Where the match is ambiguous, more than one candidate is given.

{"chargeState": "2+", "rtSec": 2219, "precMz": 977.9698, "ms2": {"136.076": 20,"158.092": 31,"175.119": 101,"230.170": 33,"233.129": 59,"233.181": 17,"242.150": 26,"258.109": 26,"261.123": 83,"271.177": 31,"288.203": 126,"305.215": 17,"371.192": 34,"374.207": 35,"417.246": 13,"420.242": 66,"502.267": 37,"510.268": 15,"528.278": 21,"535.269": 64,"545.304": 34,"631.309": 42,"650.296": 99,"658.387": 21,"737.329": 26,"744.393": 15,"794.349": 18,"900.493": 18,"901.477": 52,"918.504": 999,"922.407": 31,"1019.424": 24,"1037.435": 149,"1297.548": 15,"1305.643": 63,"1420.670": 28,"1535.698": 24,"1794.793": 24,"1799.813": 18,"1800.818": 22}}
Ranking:
1. [TMTpro]-DDDSGQDPYIQELR 0.99
Modified residues: a TMTpro tag on the N-terminus; Formula: C76[13C]7H128N20[15N]2O32; Bonds covered: 12 of 13; Precursor neutral mass: 1953.925 Da
Peak annotations:
ion	m/z
y1	175.119
y2	288.203
y3	417.246
y4	545.304
y5	658.387
y7	918.504
y11	1305.643
y12	1420.670
y13	1535.698
b1	420.242
b2	535.269
b3	650.296
b4	737.329
b5	794.349
b6	922.407
b7	1037.435
b9	1297.548
y1-NH3	158.092
y2-NH3	271.177
y4-NH3	528.278
y7-H2O	900.493
y7-NH3	901.477
b7-H2O	1019.424
internal-PY-CO	233.129
internal-IQ	242.150
internal-QE	258.109
internal-PY	261.123
internal-IQE	371.192
internal-PYI	374.207
internal-PYIQ	502.267
internal-PYIQE	631.309
internal-PYIQEL	744.393
immonium Y	136.076
tag ion	305.215

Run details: In terms of species, the sample is from Rattus norvegicus. Conditions of this sample: material: whole brain. Protein digestion was performed with trypsin. The mass spectrometer used was Orbitrap Fusion, with HCD as the fragmentation method.